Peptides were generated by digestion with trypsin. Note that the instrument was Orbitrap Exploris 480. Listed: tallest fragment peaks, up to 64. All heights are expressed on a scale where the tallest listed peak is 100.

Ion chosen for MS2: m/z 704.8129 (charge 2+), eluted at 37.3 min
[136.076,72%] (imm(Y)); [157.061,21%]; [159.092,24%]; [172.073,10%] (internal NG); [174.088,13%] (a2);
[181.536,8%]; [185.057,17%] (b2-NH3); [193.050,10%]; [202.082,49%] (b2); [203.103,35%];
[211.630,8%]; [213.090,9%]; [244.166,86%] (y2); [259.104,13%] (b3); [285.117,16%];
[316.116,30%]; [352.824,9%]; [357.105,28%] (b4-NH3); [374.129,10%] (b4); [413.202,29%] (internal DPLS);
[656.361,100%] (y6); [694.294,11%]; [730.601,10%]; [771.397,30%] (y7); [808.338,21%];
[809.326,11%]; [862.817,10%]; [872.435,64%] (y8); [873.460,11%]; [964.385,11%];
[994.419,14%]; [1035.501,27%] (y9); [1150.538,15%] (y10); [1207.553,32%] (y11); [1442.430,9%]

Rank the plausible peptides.
1) SNGDYTDPLSDPK	secure

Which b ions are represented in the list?
b2, b3 and b4.